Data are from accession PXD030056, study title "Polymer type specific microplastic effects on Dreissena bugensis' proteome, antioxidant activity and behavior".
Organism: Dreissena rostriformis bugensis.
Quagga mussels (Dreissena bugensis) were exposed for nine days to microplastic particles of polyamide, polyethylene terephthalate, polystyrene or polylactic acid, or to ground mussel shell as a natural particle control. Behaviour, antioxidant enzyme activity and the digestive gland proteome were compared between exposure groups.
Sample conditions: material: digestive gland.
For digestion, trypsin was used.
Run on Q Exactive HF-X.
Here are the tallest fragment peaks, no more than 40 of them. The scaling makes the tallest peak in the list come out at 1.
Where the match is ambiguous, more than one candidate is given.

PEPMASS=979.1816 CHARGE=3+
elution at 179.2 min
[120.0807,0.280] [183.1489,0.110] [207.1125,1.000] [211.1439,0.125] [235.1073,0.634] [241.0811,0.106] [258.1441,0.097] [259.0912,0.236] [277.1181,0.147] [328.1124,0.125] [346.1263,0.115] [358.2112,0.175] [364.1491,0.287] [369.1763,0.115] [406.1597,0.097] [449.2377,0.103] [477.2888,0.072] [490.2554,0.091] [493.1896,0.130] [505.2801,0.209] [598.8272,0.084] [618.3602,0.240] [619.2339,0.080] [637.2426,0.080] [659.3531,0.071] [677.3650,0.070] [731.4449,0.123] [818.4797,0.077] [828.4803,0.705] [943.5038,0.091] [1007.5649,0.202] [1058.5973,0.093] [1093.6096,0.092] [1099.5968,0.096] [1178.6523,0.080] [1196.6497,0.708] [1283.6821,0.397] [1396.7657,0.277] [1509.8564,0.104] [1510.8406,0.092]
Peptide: SFEESGIATPIFFILSPGVDPLKDVEK (confidence 99%)
Modified residues: none
Formula: C137H211N29O42
Precursor error: -1.2 ppm
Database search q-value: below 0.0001
Source protein: AAA+ ATPase domain-containing protein (DPMN_000577, A0A9D4MFM2)
Position in protein: 3479-3505
Neutral mass: 2934.523 Da
Peak annotations: 207.1125 a2 | 1196.6497 y11 | 828.4803 y7 | 235.1073 b2 | 1283.6821 y12 | 364.1491 b3 | 120.0807 Imm-F | 1396.7657 y13 | 618.3602 internal PIFFI | 259.0912 internal EE | 505.2801 internal PIFF | 1007.5649 y18^2 | 358.2112 internal PIF | 277.1181 internal FE | 493.1896 b4 | 211.1439 internal PI | 328.1124 internal EES-H2O | 731.4449 internal PIFFIL | 346.1263 internal EES | 369.1763 internal PGVD | 183.1489 internal PI-CO | 241.0811 internal EE-H2O | 1509.8564 y14 | 258.1441 y2-H2O | 406.1597 internal FEE | 1099.5968 y10 | 1093.6096 y20^2 | 490.2554 y4 | 943.5038 y8 | 598.8272 y11^2 | 619.2339 b6-H2O | 637.2426 b6 | 1178.6523 y22^2